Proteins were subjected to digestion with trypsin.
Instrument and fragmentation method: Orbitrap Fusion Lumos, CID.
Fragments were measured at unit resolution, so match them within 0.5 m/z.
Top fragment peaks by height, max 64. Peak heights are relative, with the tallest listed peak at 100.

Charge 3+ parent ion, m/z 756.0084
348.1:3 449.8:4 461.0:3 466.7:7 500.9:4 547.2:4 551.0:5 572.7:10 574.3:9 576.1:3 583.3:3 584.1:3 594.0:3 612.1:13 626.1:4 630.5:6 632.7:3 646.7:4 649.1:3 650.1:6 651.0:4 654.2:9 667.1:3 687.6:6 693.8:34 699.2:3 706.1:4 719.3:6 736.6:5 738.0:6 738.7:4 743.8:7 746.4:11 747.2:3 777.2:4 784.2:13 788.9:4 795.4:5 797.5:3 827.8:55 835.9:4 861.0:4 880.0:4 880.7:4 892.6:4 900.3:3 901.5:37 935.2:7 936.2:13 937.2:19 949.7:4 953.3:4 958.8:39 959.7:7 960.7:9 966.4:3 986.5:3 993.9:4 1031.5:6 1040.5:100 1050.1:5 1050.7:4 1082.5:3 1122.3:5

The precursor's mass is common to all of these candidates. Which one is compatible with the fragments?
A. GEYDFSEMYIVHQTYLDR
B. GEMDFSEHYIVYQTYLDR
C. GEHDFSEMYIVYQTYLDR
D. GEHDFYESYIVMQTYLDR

A, i.e. GEYDFSEMYIVHQTYLDR.

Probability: 99%
What each peak is: 572.7 -> y_9^2+; 612.1 -> b_5; 654.2 -> y_10^2+; 693.8 -> y_16^3+; 699.2 -> b_6; 784.2 -> y_12^2+; 795.4 -> y_6; 827.8 -> y_13^2+; 901.5 -> y_14^2+; 958.8 -> y_15^2+; 1040.5 -> y_16^2+; 1122.3 -> b_9